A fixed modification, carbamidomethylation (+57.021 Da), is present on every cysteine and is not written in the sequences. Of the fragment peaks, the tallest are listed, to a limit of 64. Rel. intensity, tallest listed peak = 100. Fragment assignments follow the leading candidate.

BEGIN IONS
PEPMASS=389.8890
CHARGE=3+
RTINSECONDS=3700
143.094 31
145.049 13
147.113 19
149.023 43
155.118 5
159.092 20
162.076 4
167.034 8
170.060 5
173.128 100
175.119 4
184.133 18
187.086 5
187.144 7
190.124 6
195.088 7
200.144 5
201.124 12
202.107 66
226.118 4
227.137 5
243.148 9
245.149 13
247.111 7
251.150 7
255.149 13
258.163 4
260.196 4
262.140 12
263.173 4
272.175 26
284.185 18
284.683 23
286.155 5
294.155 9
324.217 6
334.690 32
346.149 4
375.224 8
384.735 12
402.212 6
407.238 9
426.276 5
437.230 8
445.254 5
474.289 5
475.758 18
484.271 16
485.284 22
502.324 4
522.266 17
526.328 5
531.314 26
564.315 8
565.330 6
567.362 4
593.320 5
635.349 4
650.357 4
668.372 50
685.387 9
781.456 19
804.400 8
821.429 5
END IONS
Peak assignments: 147.113 -> y1 +K; 262.140 -> y2 +D; 375.224 -> y3 +L; 474.289 -> y4 +V; 531.314 -> y5 +G; 668.372 -> y6 +H; 334.690 -> y6(2+); 781.456 -> y7 +L; 484.271 -> y8(2+) +W; 201.124 -> b2 +TV; 650.357 -> y6-H2O; 475.758 -> y8-NH3(2+); 173.128 -> a2; 294.155 -> internal-HGV; 407.238 -> internal-LHGV; 437.230 -> internal-WLH; 159.092 -> Imm-W
Peptide matches:
1. TVWLHGVLDK, 99%
Modified residues: none
Chemical formula: C55H86N14O14
Error: +0.3 ppm
Explained intensity: 42%
Bonds covered: 8 of 9
Source protein: Zinc finger CCCH domain-containing protein 14 (ZC3H14, Q6PJT7)
Protein positions: 63-72
Observed mass: 1166.645 Da
Order not shown by the fragments: T1-V2

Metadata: The sample analysed here came from Homo sapiens. Sample conditions: strain: NB4; material: cells; medium: RPMI-1640; method: label-free nanoLC-MS/MS, Q Exactive, Top10 HCD. Frag. method: HCD.